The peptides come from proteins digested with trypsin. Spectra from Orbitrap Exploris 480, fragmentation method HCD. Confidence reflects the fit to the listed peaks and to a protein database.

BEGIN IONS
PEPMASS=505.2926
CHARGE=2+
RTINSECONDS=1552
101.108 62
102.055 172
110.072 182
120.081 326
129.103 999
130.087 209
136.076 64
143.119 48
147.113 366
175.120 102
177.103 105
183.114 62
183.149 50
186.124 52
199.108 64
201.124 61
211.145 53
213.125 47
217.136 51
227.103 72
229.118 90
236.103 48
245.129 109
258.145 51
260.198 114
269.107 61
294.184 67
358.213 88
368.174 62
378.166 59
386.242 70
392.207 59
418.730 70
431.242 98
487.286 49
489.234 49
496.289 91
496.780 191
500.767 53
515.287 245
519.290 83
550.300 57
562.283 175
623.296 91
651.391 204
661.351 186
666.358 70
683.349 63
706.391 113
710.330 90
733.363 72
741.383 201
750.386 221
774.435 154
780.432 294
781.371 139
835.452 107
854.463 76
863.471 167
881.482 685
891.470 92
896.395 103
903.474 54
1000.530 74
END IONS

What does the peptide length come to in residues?
Residue count: 8.

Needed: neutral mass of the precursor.
The calculation (m/z − 1.00728) × 2 returns 1008.571 Da.

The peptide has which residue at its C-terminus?
K, that is, lysine.

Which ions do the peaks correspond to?
ion	m/z
a1	101.11
immonium E	102.06
immonium F	120.08
y1-H2O	129.10
y1-NH3	130.09
y1	147.11
b2-NH3	213.13
y2	260.20
internal PFI	358.21
internal TEF	378.17
b4-NH3	489.23
precursor-H2O++	496.29
precursor-NH3++	496.78
y5	651.39
b6-NH3	733.36
b6	750.39
y6	780.43
b7	863.47
y7	881.48

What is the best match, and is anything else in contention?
{"KTEFPFIK": 0.99}
Likely co-fragmented peptide: KSGLEPELVMHFK [z=3] - y2 294.18, b4 386.24, y3 431.24, b5 515.29, y4 562.28, y5 661.35, b7 741.38, y6 774.44, b8 854.46, y7 903.47, y8 1000.53